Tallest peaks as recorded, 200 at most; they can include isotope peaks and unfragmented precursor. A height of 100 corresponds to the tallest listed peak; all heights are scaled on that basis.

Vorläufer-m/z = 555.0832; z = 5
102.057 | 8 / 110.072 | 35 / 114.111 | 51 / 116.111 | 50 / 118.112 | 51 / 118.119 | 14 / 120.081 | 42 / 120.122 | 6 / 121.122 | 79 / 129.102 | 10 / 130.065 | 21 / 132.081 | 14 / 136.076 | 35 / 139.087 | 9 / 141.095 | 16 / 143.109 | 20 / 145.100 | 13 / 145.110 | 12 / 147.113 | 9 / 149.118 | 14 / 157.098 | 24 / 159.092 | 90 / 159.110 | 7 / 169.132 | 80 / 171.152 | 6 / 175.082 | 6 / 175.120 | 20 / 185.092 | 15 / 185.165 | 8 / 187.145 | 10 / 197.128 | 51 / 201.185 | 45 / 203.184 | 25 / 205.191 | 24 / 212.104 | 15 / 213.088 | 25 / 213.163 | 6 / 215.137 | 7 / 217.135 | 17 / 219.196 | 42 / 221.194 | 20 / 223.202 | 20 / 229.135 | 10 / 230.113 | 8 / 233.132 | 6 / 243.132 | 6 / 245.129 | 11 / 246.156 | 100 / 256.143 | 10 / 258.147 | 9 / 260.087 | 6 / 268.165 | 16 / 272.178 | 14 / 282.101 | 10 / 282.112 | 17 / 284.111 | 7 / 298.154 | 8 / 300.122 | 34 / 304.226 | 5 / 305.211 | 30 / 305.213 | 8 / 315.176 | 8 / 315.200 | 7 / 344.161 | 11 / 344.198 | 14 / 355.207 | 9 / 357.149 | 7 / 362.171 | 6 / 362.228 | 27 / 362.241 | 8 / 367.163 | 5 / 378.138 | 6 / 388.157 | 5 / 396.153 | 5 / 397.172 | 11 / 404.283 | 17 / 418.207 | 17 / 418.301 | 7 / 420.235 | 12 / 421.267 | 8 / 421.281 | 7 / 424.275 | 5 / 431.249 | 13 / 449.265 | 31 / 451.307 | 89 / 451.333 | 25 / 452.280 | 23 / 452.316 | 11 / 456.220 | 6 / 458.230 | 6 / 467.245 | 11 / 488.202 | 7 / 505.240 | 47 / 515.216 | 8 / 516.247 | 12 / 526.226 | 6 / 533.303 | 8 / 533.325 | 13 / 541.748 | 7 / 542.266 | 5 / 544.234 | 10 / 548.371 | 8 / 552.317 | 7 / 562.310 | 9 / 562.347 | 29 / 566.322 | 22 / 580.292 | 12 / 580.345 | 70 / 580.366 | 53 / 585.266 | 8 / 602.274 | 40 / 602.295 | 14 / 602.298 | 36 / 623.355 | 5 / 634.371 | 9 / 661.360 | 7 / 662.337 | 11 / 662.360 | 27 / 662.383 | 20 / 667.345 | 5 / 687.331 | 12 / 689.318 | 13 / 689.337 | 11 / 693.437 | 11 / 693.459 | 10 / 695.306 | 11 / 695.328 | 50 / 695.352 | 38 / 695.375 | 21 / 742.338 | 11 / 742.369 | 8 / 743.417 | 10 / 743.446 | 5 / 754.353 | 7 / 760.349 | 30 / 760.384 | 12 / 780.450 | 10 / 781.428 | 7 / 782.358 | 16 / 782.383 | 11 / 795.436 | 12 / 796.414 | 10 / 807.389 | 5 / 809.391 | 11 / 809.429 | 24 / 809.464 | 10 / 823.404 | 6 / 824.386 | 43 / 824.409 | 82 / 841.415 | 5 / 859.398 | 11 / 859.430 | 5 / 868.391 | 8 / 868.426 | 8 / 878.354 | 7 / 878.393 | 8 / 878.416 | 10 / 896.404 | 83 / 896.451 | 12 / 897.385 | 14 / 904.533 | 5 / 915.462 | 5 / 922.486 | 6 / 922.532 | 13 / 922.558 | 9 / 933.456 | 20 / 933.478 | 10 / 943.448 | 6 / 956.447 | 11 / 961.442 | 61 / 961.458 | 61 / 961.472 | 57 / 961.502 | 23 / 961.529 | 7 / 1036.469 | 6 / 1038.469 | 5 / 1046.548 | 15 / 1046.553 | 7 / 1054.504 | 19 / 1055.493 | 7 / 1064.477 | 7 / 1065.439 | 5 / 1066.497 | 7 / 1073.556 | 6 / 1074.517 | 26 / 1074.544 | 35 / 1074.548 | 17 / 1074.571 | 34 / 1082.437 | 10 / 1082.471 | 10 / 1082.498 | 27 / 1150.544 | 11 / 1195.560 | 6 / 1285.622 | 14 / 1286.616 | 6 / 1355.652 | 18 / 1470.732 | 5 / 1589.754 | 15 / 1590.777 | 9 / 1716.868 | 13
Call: [+304.2054]-FNEEHIPDSPFVVPVASPSGDAR
ID confidence: very high, 99%
Modified residues: an iTRAQ 8-plex tag on the N-terminus
Theoretical neutral mass: 2770.3869 Da
Mass error: -2.6 ppm
Matched intensity: 28%
Cleavages seen: 18 of 22
Taxon: Felis catus
Residues the ladder does not order: P7-S9, V13-P14, G20-D21
Annotation:
110.072	imm H
114.111	reporter ion
116.111	reporter ion
118.112	reporter ion
118.119	reporter ion
120.122	reporter ion
121.122	reporter ion
175.120	y1
246.156	y2
258.147	internal VAS
260.087	internal SGD
268.165	internal PVA
300.122	internal PDS
305.213	cleaved tag
344.161	y3-NH3
344.198	internal PFV
378.138	internal EEH-H2O
396.153	internal EEH
397.172	internal PDSP
418.207	y4
452.280	b1
488.202	y5-NH3
505.240	y5
566.322	b2
585.266	y6-NH3
602.295	y6
687.331	b9²⁺
689.318	y7
695.375	b3
742.338	y8-H2O
760.349	y8
796.414	a4
807.389	b4-NH3
809.391	b11²⁺
824.409	b4
841.415	y9-H2O
859.430	y9
933.478	a5
943.448	b5-H2O
961.472	b5
1046.553	a6
1074.548	b6
1355.652	b9-H2O
1470.732	b10
1716.868	b12

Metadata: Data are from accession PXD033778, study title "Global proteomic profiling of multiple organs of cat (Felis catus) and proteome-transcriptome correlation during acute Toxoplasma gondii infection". In terms of species, the sample is from Felis catus. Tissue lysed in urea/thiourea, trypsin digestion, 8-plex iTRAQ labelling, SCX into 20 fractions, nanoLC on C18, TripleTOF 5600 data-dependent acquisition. Experimental condition: time: 7 days post-infection. The digest was prepared with trypsin. The measurements were made on TripleTOF 5600.